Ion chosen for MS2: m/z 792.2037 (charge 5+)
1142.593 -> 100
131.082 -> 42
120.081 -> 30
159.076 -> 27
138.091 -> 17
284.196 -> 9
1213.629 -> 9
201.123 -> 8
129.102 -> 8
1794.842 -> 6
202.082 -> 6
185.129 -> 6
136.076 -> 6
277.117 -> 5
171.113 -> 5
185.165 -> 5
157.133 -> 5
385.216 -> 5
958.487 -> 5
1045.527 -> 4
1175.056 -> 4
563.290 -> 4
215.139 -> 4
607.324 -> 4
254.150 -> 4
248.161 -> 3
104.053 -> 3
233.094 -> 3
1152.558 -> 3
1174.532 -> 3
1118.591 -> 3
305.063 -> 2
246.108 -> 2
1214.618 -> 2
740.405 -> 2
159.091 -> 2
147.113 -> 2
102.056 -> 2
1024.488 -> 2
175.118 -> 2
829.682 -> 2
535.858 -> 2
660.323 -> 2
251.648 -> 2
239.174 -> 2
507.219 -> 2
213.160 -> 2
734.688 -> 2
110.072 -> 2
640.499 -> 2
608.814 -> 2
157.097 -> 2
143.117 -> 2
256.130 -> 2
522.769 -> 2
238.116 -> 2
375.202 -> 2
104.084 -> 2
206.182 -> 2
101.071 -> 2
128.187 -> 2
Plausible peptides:
  SASNFLSGHPITKEDLNEMFELVALAPSAFNLQHTK (confidence 90%)
Mods: none; Chemical formula: C177H274N46O55S; Calculated mass: 3955.9778 Da; Precursor error: +1.1 ppm; Explained intensity: 80%; Cleavages seen: 11 of 35; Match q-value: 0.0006; Source protein: Putative NAD(P)H nitroreductase MhqN (mhqN, P96692); Position in protein: 13-48; Precursor neutral mass: 3955.982 Da; Order not shown by the fragments: S1-A2, N4-F5, L6-E21, L22-L25, S28-F30, N31-Q33
Assigned peaks:
101.071	Q immonium
102.056	E immonium
104.053	M immonium
110.072	H immonium
120.081	F immonium
129.102	y1-H2O
131.082	a2
143.117	int(VA-CO)
147.113	y1
157.133	int(AL-CO)
159.076	b2
171.113	int(VA)
185.129	int(AL)
185.165	int(LV-CO)
201.123	int(LS)
202.082	int(SN)
213.160	int(LV)
215.139	int(IT)
238.116	int(APS-H2O)
246.108	b3
248.161	y2
256.130	int(APS)
277.117	int(FE)
284.196	int(LVA)
375.202	int(NFL)
385.216	y3
507.219	b5
563.290	y10-NH3 2+
607.324	y11 2+
740.405	y6
1045.527	y9
1142.593	y10
1174.532	b21 2+
1213.629	y11
1794.842	b17-NH3

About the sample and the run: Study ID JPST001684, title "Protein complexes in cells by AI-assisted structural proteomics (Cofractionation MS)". The sample under study is from Bacillus subtilis subsp. subtilis str. 168. Recorded for this sample: strain: 168. The proteins had been digested by trypsin. Analysis was carried out on Q Exactive.